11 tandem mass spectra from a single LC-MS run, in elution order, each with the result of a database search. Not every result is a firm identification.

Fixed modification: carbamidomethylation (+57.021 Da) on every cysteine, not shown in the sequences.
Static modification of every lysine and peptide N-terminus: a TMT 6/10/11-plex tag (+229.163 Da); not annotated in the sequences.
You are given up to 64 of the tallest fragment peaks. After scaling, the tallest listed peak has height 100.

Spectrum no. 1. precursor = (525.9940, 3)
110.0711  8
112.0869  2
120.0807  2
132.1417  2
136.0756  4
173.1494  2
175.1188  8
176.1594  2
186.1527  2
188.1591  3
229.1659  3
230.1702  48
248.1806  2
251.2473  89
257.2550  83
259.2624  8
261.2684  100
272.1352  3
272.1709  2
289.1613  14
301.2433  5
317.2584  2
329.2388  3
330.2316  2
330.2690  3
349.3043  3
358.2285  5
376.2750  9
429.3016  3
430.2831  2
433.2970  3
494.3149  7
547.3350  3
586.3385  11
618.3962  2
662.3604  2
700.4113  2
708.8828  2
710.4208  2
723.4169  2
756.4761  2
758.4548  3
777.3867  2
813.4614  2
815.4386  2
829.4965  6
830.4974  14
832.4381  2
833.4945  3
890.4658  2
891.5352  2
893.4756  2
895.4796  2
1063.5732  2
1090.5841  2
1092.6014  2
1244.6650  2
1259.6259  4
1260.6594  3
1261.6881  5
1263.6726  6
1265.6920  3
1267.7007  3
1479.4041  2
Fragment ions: 376.28 is y1 | 433.30 is y2 | 547.34 is y3 | 662.36 is y4 | 777.39 is y5 | 890.47 is y6 | 329.24 is b1 | 301.24 is a1 | 230.17 is intact tag
Likeliest peptide: VKIDDNGK - high
Modified residues: only the fixed ones | Molecular formula: C61[13C]12H125N14[15N]3O20 | Error: +0.1 ppm | Bonds covered: 7 of 7 | Organism: Mytilus galloprovincialis

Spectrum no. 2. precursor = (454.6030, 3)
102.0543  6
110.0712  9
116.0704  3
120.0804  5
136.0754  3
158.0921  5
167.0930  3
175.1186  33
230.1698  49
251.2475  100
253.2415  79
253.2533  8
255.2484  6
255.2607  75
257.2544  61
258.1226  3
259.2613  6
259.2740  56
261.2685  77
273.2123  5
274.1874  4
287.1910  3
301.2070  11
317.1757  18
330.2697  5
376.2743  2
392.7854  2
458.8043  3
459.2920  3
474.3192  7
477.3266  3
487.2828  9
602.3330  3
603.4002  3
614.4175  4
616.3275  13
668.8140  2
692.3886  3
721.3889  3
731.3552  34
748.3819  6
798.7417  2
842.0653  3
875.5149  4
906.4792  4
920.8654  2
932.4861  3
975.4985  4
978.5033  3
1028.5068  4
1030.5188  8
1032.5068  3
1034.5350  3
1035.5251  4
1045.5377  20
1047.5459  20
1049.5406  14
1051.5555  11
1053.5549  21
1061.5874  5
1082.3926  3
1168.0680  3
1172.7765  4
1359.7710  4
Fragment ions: 175.12 is y1 | 274.19 is y2 | 875.51 is y5 | 1061.59 is y6 | 301.21 is b1 | 487.28 is b2 | 616.33 is b3 | 731.36 is b4 | 158.09 is y1-17 | 614.42 is y3-17 | 273.21 is a1 | 459.29 is a2 | 102.05 is immonium E | 230.17 is intact tag
Likeliest peptide: AWEDKVR - high
Modified residues: only the fixed ones | Molecular formula: C56[13C]8H102N14[15N]2O16 | Error: +0.2 ppm | Bonds covered: 6 of 6

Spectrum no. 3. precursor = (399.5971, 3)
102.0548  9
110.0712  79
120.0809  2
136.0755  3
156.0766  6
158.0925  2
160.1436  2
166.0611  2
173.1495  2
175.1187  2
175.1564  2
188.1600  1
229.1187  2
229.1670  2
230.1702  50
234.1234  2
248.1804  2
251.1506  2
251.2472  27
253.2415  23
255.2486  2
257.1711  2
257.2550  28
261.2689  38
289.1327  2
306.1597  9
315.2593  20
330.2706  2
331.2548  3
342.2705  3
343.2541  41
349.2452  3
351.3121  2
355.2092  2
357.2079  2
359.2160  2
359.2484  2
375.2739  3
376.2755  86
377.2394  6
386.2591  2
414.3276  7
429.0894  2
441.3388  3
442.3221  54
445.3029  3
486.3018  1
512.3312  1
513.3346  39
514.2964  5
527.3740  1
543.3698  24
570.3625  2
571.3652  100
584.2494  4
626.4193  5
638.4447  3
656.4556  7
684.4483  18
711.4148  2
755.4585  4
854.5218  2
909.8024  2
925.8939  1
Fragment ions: 376.28 is y1 | 755.46 is y5 | 854.52 is y6 | 343.25 is b1 | 442.32 is b2 | 359.25 is y1-17 | 315.26 is a1 | 414.33 is a2 | 230.17 is intact tag
Likeliest peptide: IVPANPK - moderate

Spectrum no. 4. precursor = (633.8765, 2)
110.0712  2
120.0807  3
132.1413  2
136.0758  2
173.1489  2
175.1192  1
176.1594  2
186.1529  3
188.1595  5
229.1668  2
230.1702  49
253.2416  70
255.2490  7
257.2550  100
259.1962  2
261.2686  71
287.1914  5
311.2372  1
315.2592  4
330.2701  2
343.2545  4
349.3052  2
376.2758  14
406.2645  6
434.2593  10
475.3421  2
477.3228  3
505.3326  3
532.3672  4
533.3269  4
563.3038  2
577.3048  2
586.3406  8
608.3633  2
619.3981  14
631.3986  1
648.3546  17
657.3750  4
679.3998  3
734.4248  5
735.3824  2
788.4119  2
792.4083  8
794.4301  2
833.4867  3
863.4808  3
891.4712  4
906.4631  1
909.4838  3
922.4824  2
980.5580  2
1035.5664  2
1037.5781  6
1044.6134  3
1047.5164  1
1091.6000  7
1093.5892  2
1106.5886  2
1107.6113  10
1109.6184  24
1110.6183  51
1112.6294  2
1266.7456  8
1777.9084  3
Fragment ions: 376.28 is y1 | 475.34 is y2 | 532.37 is y3 | 619.40 is y4 | 734.42 is y5 | 833.49 is y6 | 980.56 is y7 | 287.19 is b1 | 434.26 is b2 | 533.33 is b3 | 648.35 is b4 | 735.38 is b5 | 792.41 is b6 | 891.47 is b7 | 259.20 is a1 | 406.26 is a2 | 505.33 is a3 | 863.48 is a7 | 1266.75 is p | 120.08 is immonium F | 230.17 is intact tag
Likeliest peptide: GFVDSGVK - very high
Modified residues: only the fixed ones | Molecular formula: C52[13C]8H97N11[15N]2O16 | Error: -0.1 ppm | Bonds covered: 7 of 7

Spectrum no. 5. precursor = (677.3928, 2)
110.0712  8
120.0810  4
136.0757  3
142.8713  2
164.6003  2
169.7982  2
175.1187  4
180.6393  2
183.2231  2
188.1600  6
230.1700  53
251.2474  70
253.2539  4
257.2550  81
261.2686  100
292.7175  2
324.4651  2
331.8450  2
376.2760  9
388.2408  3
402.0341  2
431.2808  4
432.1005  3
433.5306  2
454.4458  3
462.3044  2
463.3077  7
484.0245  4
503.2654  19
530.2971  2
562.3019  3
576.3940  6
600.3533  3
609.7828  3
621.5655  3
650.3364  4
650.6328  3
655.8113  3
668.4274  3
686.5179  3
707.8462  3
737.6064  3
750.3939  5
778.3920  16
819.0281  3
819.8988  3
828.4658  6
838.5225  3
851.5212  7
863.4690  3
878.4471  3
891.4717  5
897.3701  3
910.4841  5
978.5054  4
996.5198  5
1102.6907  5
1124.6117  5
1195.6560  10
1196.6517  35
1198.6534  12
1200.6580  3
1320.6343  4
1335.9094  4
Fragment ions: 376.28 is y1 | 463.31 is y2 | 576.39 is y3 | 851.52 is y5 | 388.24 is b2 | 503.27 is b3 | 650.34 is b4 | 778.39 is b5 | 891.47 is b6 | 978.51 is b7 | 750.39 is a5 | 120.08 is immonium F | 230.17 is intact tag
Likeliest peptide: GTDFQLSK - high
Modified residues: only the fixed ones | Molecular formula: C55[13C]8H102N12[15N]2O18 | Error: +0.4 ppm | Bonds covered: 6 of 7 | Organism: Mytilus galloprovincialis

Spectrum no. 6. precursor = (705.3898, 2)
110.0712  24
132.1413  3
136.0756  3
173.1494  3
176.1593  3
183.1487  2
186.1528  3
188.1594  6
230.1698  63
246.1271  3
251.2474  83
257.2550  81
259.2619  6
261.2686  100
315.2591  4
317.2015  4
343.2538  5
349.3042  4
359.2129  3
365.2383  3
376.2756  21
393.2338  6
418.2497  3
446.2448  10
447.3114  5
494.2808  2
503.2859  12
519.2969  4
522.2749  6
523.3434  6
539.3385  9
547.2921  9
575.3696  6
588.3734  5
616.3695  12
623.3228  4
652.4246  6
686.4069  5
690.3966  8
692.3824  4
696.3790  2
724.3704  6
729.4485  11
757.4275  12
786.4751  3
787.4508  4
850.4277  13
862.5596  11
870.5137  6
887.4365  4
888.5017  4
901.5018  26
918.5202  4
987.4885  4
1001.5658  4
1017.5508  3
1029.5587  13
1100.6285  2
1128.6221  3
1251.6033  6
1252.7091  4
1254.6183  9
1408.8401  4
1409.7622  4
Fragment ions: 376.28 is y1 | 523.34 is y2 | 686.41 is y3 | 787.45 is y4 | 888.50 is y5 | 1017.55 is y6 | 393.23 is b1 | 522.27 is b2 | 623.32 is b3 | 724.37 is b4 | 887.44 is b5 | 365.24 is a1 | 494.28 is a2 | 696.38 is p-18(2+) | 1409.76 is p | 136.08 is immonium Y | 230.17 is intact tag
Likeliest peptide: YETTYFK - high
Modified residues: only the fixed ones | Molecular formula: C62[13C]8H102N10[15N]2O18 | Error: +0.4 ppm | Bonds covered: 6 of 6 | Organism: Mytilus galloprovincialis
Looks chimeric with: ICILGDQVHCDQAK, 3+, precursor 705.71. Ions: 447.31 is y2 | 503.29 is b2 | 575.37 is y3 | 616.37 is b3 | 690.40 is y4 | 729.45 is b4 | 786.48 is b5 | 850.43 is y5 | 901.50 is b6 | 987.49 is y6 | 1029.56 is b7 | 1128.62 is b8

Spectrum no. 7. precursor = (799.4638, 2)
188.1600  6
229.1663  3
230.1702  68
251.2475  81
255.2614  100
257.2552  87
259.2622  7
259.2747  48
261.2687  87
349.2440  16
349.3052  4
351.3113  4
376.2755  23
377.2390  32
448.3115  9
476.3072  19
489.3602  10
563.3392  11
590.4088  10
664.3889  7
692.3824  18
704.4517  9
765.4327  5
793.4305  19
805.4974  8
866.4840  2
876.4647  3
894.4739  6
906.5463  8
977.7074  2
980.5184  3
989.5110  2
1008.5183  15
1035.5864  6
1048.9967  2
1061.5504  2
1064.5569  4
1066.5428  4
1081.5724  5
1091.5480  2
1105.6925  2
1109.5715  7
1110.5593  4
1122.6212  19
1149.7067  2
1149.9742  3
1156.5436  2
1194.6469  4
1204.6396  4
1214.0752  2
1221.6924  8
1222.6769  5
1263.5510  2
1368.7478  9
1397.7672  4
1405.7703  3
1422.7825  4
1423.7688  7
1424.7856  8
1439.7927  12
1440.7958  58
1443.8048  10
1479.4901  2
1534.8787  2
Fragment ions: 376.28 is y1 | 489.36 is y2 | 590.41 is y3 | 704.45 is y4 | 805.50 is y5 | 906.55 is y6 | 1035.59 is y7 | 1122.62 is y8 | 1221.69 is y9 | 377.24 is b1 | 476.31 is b2 | 563.34 is b3 | 692.38 is b4 | 793.43 is b5 | 894.47 is b6 | 1008.52 is b7 | 1109.57 is b8 | 876.46 is b6-18 | 1091.55 is b8-18 | 1204.64 is b9-18 | 349.24 is a1 | 448.31 is a2 | 664.39 is a4 | 765.43 is a5 | 866.48 is a6 | 1081.57 is a8 | 230.17 is intact tag
Likeliest peptide: FVSETTNTLK - very high
Modified residues: only the fixed ones | Molecular formula: C66[13C]8H122N14[15N]2O22 | Error: +0.1 ppm | Bonds covered: 9 of 9 | Organism: Mytilus galloprovincialis

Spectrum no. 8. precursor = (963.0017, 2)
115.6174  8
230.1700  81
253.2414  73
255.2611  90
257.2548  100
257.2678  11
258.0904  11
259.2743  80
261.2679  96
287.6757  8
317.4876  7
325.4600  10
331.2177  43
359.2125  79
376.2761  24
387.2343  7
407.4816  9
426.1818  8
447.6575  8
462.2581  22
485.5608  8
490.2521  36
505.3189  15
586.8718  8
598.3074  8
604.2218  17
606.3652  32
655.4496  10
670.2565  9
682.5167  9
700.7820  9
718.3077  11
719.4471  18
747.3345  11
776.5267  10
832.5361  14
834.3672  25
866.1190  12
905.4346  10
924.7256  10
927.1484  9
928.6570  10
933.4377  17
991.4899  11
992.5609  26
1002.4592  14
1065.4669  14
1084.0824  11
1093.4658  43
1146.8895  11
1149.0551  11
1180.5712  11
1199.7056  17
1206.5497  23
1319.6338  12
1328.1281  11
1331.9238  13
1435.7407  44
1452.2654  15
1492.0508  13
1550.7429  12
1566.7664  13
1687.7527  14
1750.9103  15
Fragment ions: 376.28 is y1 | 505.32 is y2 | 606.37 is y3 | 719.45 is y4 | 832.54 is y5 | 992.56 is y6 | 1435.74 is y10 | 359.21 is b1 | 490.25 is b2 | 747.33 is b4 | 834.37 is b5 | 933.44 is b6 | 1093.47 is b7 | 1206.55 is b8 | 1319.63 is b9 | 331.22 is a1 | 462.26 is a2 | 905.43 is a6 | 1065.47 is a7 | 604.22 is internal-PCSVC | 230.17 is intact tag
Likeliest peptide: EMPCSVCLITEK - very high
Modified residues: only the fixed ones | Molecular formula: C76[13C]8H143N17[15N]2O25S3 | Error: +0.8 ppm | Bonds covered: 10 of 11

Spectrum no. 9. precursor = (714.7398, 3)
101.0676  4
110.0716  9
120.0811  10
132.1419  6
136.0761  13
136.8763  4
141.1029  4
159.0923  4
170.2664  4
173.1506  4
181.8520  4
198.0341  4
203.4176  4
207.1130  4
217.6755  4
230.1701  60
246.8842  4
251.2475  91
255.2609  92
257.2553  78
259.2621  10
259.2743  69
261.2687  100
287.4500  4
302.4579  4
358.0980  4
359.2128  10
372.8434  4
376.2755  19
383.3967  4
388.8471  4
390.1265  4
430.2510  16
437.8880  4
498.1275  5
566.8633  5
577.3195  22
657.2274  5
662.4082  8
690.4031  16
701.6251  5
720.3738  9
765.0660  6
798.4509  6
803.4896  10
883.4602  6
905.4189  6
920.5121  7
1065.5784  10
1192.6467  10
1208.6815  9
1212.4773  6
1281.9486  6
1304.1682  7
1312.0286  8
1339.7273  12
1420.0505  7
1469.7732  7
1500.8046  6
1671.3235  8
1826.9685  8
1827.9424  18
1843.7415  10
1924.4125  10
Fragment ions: 376.28 is y1 | 720.37 is y4 | 1339.73 is y7 | 359.21 is b1 | 430.25 is b2 | 577.32 is b3 | 690.40 is b4 | 803.49 is b5 | 1065.58 is b7 | 662.41 is a4 | 120.08 is immonium F | 230.17 is intact tag
Likeliest peptide: EAFIIFDKDNDK - very high
Modified residues: only the fixed ones | Molecular formula: C90[13C]12H159N18[15N]3O28 | Error: -0.1 ppm | Bonds covered: 8 of 11

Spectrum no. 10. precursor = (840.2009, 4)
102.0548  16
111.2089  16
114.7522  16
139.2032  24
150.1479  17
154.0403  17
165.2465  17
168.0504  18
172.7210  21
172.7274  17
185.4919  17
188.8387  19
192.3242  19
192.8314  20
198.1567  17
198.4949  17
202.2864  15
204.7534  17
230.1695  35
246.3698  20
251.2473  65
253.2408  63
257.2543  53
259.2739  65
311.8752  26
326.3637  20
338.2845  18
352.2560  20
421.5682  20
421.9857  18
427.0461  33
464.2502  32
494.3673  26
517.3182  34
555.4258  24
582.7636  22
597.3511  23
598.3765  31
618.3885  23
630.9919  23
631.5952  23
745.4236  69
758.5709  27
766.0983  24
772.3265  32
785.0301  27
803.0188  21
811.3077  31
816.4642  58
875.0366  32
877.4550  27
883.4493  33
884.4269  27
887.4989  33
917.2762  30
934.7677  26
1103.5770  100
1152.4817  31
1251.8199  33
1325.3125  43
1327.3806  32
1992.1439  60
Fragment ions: 517.32 is b3 | 745.42 is b5 | 816.46 is b6 | 887.50 is b7 | 1103.58 is b9 | 598.38 is b4-18 | 102.05 is immonium E | 230.17 is intact tag
Likeliest peptide: SISVEAATDIFM(+15.99)GLDDNKDDKITR - low

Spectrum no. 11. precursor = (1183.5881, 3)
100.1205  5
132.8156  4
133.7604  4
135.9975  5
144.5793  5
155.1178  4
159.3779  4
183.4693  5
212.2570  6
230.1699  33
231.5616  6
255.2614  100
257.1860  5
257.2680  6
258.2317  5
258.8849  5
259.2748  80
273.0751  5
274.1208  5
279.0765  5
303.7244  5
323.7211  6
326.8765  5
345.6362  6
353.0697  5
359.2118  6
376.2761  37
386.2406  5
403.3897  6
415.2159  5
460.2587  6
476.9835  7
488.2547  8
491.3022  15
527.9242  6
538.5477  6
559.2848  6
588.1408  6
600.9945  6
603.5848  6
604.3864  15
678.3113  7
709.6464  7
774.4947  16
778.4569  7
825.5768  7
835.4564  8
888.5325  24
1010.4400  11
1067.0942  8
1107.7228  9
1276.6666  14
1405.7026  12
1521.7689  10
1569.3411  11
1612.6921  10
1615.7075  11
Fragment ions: 376.28 is y1 | 491.30 is y2 | 604.39 is y3 | 774.49 is y5 | 888.53 is y6 | 1276.67 is y9 | 1405.70 is y10 | 359.21 is b1 | 488.25 is b2 | 559.28 is b3 | 1010.44 is b6 | 460.26 is a2 | 230.17 is intact tag
Likeliest peptide: EEACQYKEGTDFNLEDCINAVIDK - high
Modified residues: only the fixed ones | Molecular formula: C144[13C]12H245N34[15N]3O52S2 | Error: +0.2 ppm | Bonds covered: 11 of 23 | Organism: Mytilus galloprovincialis

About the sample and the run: In terms of species, the sample is from Mytilus galloprovincialis. Experimental condition: run type: fraction series; material: gills; mixed conditions: control, solvent control (acetone) and TDCPP 10 µg/L at 7 and 28 days; extract: high pH reversed-phase peptide fraction; fraction: fraction 5. The digest was prepared with trypsin. The mass spectrometer was LTQ Orbitrap Elite.